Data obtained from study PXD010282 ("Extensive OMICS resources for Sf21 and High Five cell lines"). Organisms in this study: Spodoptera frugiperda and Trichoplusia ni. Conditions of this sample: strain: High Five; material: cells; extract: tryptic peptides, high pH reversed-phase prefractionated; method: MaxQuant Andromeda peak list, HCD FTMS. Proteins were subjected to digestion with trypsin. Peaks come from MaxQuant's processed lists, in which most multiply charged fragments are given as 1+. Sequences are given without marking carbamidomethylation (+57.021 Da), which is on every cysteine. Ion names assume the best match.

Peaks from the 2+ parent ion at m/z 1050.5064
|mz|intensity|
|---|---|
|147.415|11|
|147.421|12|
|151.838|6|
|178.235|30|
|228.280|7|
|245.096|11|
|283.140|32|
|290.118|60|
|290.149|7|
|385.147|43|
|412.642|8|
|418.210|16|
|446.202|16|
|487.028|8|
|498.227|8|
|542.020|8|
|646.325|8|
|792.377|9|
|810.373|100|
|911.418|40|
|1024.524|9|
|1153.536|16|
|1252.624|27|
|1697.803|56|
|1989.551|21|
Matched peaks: 385.147 is y3; 498.227 is y4; 810.373 is y7; 911.418 is y8; 1024.524 is y9; 1153.536 is y10; 1252.624 is y11; 1697.803 is y15; 290.118 is b3; 792.377 is y7-H2O; 283.140 is int PAN; 446.202 is int PANY
Potential peptides:
  TGMLPANYVELTPNTLHDN (0.99)
Modified residues: none; Formula: C91H142N24O31S; Precursor mass error: -0.5 ppm; Intensity explained: 73%; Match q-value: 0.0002; Source protein: LIM and SH3 domain protein Lasp (LOC113500321, A0A7E5W8R7); Position in protein: 410-428; Measured neutral mass: 2098.998 Da; Residues the ladder does not order: T1-M3, P5-Y8, P13-T15, H17-N19